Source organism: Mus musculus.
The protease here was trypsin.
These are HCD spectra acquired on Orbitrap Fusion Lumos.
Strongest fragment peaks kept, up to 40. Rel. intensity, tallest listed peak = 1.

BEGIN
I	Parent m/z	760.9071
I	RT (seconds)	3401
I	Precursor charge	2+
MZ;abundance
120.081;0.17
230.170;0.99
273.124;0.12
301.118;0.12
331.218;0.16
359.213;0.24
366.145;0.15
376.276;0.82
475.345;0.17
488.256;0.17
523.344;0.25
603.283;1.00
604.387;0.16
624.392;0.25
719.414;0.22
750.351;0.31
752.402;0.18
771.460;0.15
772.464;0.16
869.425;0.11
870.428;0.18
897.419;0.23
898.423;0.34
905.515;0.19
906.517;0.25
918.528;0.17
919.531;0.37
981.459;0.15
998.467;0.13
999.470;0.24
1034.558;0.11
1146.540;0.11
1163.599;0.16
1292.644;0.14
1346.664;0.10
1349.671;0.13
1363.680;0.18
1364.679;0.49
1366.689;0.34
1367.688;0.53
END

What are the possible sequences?
  [TMT6plex]-EEDFFTFK[TMT6plex] (confidence 99%)

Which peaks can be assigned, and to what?
- b3, 603.283
- whole tag, 230.170
- y1, 376.276
- b4, 750.351
- y2, 523.344
- y3, 624.392
- b1, 359.213
- b5, 897.419
- b2, 488.256
- y5, 918.528
- imm. F, 120.081
- a1, 331.218
- y4, 771.460
- b6, 998.467
- a5, 869.425

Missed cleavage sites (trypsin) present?
None.

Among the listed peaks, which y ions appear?
y1, y2, y3, y4 and y5.

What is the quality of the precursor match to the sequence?
Calculated m/z: 760.9055; error: +2.1 ppm.

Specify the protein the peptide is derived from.
UDP-glucuronosyltransferase (Ugt1a5, B2RT14), residues 67 to 74.